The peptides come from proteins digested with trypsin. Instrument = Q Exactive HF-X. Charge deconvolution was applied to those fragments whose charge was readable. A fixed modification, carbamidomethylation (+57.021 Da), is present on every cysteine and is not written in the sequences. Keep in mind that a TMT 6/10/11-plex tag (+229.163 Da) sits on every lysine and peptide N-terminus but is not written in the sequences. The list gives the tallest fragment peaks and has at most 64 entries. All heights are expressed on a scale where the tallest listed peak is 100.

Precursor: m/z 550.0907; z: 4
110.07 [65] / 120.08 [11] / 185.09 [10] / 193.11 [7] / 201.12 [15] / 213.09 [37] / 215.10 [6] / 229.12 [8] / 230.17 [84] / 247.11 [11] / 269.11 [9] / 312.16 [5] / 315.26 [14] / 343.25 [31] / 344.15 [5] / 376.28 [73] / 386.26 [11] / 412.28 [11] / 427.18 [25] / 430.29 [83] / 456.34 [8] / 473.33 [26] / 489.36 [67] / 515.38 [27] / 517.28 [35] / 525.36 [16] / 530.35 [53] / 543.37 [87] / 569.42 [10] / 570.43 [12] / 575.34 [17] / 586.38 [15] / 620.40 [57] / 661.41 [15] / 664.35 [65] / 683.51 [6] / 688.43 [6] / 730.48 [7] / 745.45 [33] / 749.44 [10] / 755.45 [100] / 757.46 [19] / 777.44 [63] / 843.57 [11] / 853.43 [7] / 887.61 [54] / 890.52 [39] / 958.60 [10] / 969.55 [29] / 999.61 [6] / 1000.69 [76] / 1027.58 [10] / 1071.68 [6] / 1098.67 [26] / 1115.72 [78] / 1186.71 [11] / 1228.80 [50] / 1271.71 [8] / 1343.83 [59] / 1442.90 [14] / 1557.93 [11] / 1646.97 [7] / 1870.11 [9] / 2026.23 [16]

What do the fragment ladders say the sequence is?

The precursor appears at m/z 550.0907 with charge 4+; its neutral mass is 2196.334 Da.

y-ion series, C-terminus onward, starting at 19.018 (water plus a proton):
y1 376.28: +357.26 = K(+229.16)
y2 473.33: +97.05 = P
y3 530.35: +57.02 = G
y4 887.61: +357.26 = K(+229.16)
y5 1000.69: +113.08 = L/I
y6 1115.72: +115.03 = D
y7 1228.80: +113.08 = L/I
y8 1343.83: +115.03 = D
y9 1442.90: +99.07 = V
y10 1557.93: +115.03 = D
End of the y ladder to MH+: 639.41 = a gap of unknown composition

In the b series, reading runs from the N-terminus and begins at a proton (1.007):
b1 343.25: +342.24 = L/I with the terminal +229.16
b2 430.29: +87.04 = S
b3 543.37: +113.08 = L/I
b5 755.45: +212.08 = perhaps D + P (order unknown)
b7 969.55: +214.10 = perhaps D + V (order unknown)

Joining the ladders at b 543.37 and y 1557.93: 97.05 = P

We match the spectrum to ISIPDVDLDLKGPK, calculated mass 2196.334 Da. Caveat: nothing in these steps tells L from I.

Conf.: very strong
Fragment assignments: 185.09 -> int PD-CO; 201.12 -> int SI; 213.09 -> int PD; 215.10 -> int DV; 229.12 -> int DL; 230.17 -> cleaved tag; 312.16 -> int PDV; 315.26 -> a_1; 343.25 -> b_1; 344.15 -> int DLD; 376.28 -> y_1; 412.28 -> b_2-H2O; 427.18 -> int PDVD; 430.29 -> b_2; 473.33 -> y_2; 515.38 -> a_3; 525.36 -> b_3-H2O; 530.35 -> y_3; 543.37 -> b_3; 586.38 -> int DLK; 755.45 -> b_5; 887.61 -> y_4; 969.55 -> b_7; 1000.69 -> y_5; 1115.72 -> y_6; 1228.80 -> y_7; 1343.83 -> y_8; 1442.90 -> y_9; 1557.93 -> y_10